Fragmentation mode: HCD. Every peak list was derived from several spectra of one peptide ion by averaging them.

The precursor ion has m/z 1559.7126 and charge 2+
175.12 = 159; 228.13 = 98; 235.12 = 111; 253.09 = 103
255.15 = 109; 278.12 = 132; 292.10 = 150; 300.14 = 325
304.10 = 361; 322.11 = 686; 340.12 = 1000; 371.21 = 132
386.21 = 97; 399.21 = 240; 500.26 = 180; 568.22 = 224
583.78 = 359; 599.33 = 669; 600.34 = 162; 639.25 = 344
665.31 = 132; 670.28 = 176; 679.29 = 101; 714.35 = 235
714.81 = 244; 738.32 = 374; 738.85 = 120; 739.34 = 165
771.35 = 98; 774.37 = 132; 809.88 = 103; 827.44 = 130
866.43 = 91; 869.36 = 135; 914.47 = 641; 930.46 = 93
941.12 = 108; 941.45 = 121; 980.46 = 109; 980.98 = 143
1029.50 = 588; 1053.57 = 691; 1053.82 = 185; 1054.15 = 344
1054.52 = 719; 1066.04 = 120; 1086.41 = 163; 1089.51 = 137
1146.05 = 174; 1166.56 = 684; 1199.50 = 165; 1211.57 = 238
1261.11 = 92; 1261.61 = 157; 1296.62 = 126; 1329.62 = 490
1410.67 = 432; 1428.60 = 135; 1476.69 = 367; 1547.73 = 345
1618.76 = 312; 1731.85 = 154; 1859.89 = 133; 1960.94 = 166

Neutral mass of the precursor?
Applying (m/z − 1.00728) × 2 yields 3117.411 Da.

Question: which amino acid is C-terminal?
The residue is arginine (R).

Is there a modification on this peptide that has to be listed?
Yes, specifically oxidation on M8.

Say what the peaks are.
175.12 y1; 386.21 y3; 500.26 y4; 599.33 y5; 714.35 y6; 827.44 y7; 914.47 y8; 1029.50 y9; 1166.56 y10; 1329.62 y11; 1476.69 y12; 1547.73 y13; 1618.76 y14; 809.88 y14(2+); 1731.85 y15; 866.43 y15(2+); 1859.89 y17; 930.46 y17(2+); 1960.94 y18; 980.98 y18(2+); 1066.04 y20(2+); 340.12 b3; 568.22 b5; 639.25 b6; 738.32 b7; 255.15 y2-NH3; 322.11 b3-H2O; 235.12 int(HP); 253.09 int(HD); 300.14 int(PMA); 399.21 int(PMAV); 600.34 y5 M+1; 739.34 b7 M+1

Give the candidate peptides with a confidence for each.
DSHPMAVM[+15.9949]CGITGALAAFYHDSLDVNNPR
Conf.: 99%
Alternative assignments: n/a

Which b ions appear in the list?
b3, b5, b6 and b7.

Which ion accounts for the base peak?
Peak m/z 340.12 -> b3: the first 3 residues (DSH), charge 1+.

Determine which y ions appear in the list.
y1, y3, y4, y5, y6, y7, y8, y9, y10, y11, y12, y13, y14, y15, y17, y18 and y20.